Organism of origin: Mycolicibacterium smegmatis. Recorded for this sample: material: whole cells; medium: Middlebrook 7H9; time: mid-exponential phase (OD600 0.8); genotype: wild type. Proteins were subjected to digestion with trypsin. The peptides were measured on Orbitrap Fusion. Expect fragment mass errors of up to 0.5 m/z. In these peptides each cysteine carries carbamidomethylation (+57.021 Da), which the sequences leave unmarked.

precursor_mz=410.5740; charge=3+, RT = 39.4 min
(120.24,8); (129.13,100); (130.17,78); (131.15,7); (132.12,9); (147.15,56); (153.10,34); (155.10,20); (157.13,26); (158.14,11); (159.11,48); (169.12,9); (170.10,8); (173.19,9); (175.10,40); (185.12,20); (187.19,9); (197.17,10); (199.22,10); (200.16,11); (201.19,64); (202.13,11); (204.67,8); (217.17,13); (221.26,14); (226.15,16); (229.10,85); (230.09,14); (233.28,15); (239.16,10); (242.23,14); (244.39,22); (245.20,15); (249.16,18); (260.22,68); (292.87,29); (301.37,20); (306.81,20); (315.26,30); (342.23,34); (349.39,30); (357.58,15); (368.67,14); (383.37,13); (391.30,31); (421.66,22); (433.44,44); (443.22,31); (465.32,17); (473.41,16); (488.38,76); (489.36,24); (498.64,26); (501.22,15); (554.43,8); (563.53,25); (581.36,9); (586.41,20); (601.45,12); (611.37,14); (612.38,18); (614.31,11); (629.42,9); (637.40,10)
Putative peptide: KADKWIPMLK - 99%
Modifications: none | Elemental formula: C58H96N14O13S | Calculated monoisotopic mass: 1228.7002 Da | Precursor error: -0.0 ppm | Bonds covered: 7 of 9 | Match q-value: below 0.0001 | Source protein: Polyphosphate glucokinase (MSMEG_2760, A0QW03) | Position in protein: 228-237 | Species: Mycolicibacterium smegmatis | Precursor neutral mass: 1228.700 Da
Assignments: {"y1": 147.15, "y2": 260.22, "y3": 391.30, "y4": 488.38, "y5": 601.45, "y5^2": 301.37, "b2": 200.16, "b4": 443.22, "b5": 629.42, "y1-H2O": 129.13, "b3 or b5^2": 315.26, "imm(W)": 159.11, "y4+i": 489.36}